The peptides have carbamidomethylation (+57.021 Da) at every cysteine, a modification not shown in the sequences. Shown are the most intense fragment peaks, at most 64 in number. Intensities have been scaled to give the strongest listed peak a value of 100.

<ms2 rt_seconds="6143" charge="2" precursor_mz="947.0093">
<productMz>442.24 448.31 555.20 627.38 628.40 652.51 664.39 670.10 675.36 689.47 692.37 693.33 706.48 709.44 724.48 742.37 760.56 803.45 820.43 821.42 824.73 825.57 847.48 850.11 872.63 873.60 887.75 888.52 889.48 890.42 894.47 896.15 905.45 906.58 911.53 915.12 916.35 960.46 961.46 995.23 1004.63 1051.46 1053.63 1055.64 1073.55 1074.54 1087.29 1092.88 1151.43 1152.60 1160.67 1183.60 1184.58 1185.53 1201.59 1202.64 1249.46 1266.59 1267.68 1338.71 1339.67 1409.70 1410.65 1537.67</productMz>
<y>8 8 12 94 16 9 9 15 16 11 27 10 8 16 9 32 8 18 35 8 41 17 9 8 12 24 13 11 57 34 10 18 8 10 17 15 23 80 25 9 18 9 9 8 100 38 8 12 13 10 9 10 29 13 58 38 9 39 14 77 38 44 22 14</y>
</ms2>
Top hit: LNQQAHQLAFDSVFLR(+6.02)
Confidence: 0.99
Other candidates: none found
PTMs: a heavy SILAC label on R16 | Precursor mass error: +2.1 ppm | Explained intensity: 76% | Backbone bonds with an ion: 9 of 15 | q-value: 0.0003 | Order not shown by the fragments: L1-Q3, S12-R16
Peak assignments: 555.20 b5, 627.38 y5, 628.40 y5 iso1, 664.39 a6, 670.10 y11²⁺, 675.36 b6-NH3, 692.37 b6, 693.33 b6 iso1, 742.37 y6, 760.56 y13-H2O²⁺, 803.45 b7-NH3, 820.43 b7, 821.42 b7 iso1, 889.48 y7, 890.42 y7 iso1, 905.45 a8, 916.35 b8-NH3, 960.46 y8, 961.46 y8 iso1, 1004.63 b9, 1073.55 y9, 1074.54 y9 iso1, 1151.43 b10, 1152.60 b10 iso1, 1183.60 y10-H2O, 1184.58 y10-NH3, 1185.53 y10-NH3 iso1, 1201.59 y10, 1202.64 y10 iso1, 1266.59 b11, 1267.68 b11 iso1, 1338.71 y11, 1339.67 y11 iso1, 1409.70 y12, 1410.65 y12 iso1, 1537.67 y13

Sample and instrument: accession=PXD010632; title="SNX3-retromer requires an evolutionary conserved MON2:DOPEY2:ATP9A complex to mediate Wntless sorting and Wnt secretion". The specimen is from Homo sapiens. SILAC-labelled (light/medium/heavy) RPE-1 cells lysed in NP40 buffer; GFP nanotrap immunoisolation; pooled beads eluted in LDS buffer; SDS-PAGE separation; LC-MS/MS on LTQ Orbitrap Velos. Proteolysis: trypsin. Run on LTQ Orbitrap Velos, fragmented with CID. Fragments were measured at unit resolution, so match them within 0.5 m/z.